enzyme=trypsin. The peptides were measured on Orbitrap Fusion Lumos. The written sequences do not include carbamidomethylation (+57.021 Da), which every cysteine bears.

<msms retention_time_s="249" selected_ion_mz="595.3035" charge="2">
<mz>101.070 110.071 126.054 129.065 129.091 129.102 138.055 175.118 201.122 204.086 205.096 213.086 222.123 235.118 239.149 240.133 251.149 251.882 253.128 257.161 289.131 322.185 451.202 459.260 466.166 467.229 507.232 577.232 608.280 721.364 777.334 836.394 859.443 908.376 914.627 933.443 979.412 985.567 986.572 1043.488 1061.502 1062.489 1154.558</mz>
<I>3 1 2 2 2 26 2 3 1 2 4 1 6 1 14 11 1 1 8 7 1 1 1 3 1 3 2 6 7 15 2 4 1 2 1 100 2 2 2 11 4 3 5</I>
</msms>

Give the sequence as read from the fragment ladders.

The precursor at m/z 595.3035 with charge 2+ has a neutral mass of 1188.592 Da.

y ions in order from the C-terminus, measured from water plus a proton (19.018):
y1 175.118: +156.100 = R
y 507.232: +332.114 = a stretch that the mass alone does not identify
y 608.280: +101.048 = T
y 721.364: +113.084 = L/I
y 836.394: +115.030 = D
y 933.443: +97.049 = P
y 1061.502: +128.059 = Q
Mass difference, last y ion to MH+: 128.10 = K

These steps get as far as KQPDLT[332.114 Da]R, leaving the gaps open. Read L as L or I.

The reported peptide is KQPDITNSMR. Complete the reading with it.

NSM accounts for the 332.114 gap (calc. 332.115).
Calculated mass 1188.592 Da; observed 1188.592 Da.

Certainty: near certain, 99%
Labelled peaks:
101.070 immonium Q
175.118 y1
213.086 int PD
239.149 b2-H2O
240.133 b2-NH3
257.161 b2
289.131 y2-NH3
467.229 y8++
507.232 y4
608.280 y5
721.364 y6
836.394 y7
933.443 y8
1043.488 y9-H2O
1061.502 y9